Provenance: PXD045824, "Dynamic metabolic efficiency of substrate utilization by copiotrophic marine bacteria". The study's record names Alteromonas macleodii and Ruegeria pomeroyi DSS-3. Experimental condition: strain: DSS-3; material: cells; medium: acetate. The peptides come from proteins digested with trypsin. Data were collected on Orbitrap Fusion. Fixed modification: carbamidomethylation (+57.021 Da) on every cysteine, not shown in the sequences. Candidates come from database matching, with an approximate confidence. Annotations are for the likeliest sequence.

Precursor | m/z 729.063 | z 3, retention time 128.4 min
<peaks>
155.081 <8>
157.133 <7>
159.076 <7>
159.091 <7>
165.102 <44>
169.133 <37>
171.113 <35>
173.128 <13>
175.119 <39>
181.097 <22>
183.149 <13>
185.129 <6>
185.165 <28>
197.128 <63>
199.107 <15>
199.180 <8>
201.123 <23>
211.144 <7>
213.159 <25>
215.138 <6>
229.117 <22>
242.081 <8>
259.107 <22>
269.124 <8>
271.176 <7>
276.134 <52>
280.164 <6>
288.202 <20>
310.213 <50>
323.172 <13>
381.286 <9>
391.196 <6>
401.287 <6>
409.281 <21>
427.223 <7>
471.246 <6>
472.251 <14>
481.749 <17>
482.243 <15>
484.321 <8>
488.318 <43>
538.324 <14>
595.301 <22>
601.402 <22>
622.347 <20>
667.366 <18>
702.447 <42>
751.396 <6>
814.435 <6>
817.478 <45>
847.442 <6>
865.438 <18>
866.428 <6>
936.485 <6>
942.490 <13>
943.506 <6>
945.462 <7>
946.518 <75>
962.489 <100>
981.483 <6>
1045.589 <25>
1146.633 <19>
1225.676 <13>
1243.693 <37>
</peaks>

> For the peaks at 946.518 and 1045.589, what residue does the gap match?
Subtraction gives 99.071, which matches the residue mass of valine (V) (99.068).

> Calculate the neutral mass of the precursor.
In daltons, 2184.167, from (m/z − 1.00728) × 3.

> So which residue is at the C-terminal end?
R, that is, arginine.

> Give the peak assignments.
{"175.12": "y1", "288.20": "y2", "401.29": "y3", "488.32": "y4", "601.40": "y5", "702.45": "y6", "817.48": "y7", "946.52": "y8", "1045.59": "y9", "1146.63": "y10", "1243.69": "y11", "622.35": "y11++", "751.40": "y13++", "276.13": "b2", "472.25": "b4", "942.49": "b8", "271.18": "y2-NH3", "1225.68": "y11-H2O", "259.11": "b2-NH3", "310.21": "PVL internal", "409.28": "PVLV internal", "471.25": "LVEE internal", "538.32": "PVLVE internal", "667.37": "PVLVEE internal"}

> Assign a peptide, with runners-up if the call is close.
FQPVLVEEPTVEDTISILR 0.99